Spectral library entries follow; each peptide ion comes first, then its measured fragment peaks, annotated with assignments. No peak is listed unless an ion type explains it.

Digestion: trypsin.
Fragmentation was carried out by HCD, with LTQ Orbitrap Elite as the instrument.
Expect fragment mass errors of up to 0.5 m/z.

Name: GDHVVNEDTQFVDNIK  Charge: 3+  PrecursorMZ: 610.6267
#1 310.1 21 [b3]
#2 374.3 12 [y3]
#3 409.2 36 [b4]
#4 410.2 11 [b4 isotope]
#5 433.8 8 [b8^2+]
#6 475.5 29 [b9-18^2+ or b9-17^2+]
#7 484.1 36 [b9^2+]
#8 489.3 46 [y4]
#9 508.2 27 [b5]
#10 509.2 6 [b5 isotope]
#11 588.4 54 [y5]
#12 589.3 24 [y5 isotope]
#13 622.4 18 [b6]
#14 623.3 6 [b6 isotope]
#15 735.4 100 [y6]
#16 736.4 40 [y6 isotope]
#17 751.4 19 [b7]
#18 752.3 8 [b7 isotope]
#19 846.5 23 [y7-17]
#20 847.5 8 [y7-17 isotope]
#21 863.5 17 [y7]
#22 864.5 7 [y7 isotope]
#23 866.4 21 [b8]
#24 867.3 9 [b8 isotope]
#25 949.5 10 [b9-18]
#26 964.6 10 [y8]
#27 967.5 10 [b9]
#28 1095.5 8 [b10]
Confidence in the match: very strong

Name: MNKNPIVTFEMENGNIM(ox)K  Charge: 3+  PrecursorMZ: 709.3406
#1 229.1 22 [b2-17]
#2 293.1 31 [b5^2+]
#3 294.1 46 [y2]
#4 407.2 27 [y3]
#5 449.8 44 [b8^2+]
#6 521.2 26 [y4]
#7 578.4 57 [y5]
#8 585.3 30 [b5]
#9 692.4 74 [y6]
#10 693.4 26 [y6 isotope]
#11 698.4 34 [b6]
#12 703.6 34 [prec-18^3+]
#13 780.4 25 [b7-17]
#14 797.5 48 [b7]
#15 821.4 63 [y7]
#16 822.5 30 [y7 isotope]
#17 952.5 100 [y8]
#18 953.6 30 [y8 isotope]
#19 1045.6 24 [b9]
#20 1081.6 49 [y9]
#21 1082.6 28 [y9 isotope]
#22 1329.7 38 [y11]
Confidence in the match: very strong

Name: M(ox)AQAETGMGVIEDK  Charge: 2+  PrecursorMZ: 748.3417
#1 130.1 17 [y1-17]
#2 147.1 13 [y1]
#3 191.1 35 [a2]
#4 219.1 58 [b2]
#5 262.1 36 [y2]
#6 330.1 12 [b3-17]
#7 347.1 100 [b3]
#8 373.2 30 [y3-18]
#9 391.3 32 [y3]
#10 418.3 17 [b4]
#11 504.3 70 [y4]
#12 519.3 12 [a5]
#13 547.1 14 [b5]
#14 603.4 12 [y5]
#15 630.3 27 [b6-18]
#16 660.4 42 [y6]
#17 739.6 15 [prec-18^2+]
#18 791.5 13 [y7]
#19 848.5 64 [y8]
#20 849.4 15 [y8 isotope]
#21 949.4 86 [y9]
#22 950.5 34 [y9 isotope]
#23 975.4 10 [b10-17]
#24 1060.5 19 [y10-18]
#25 1078.6 62 [y10]
#26 1079.5 23 [y10 isotope]
#27 1149.6 97 [y11]
#28 1150.5 43 [y11 isotope]
#29 1260.6 12 [y12-17]
#30 1277.6 28 [y12]
Confidence in the match: very strong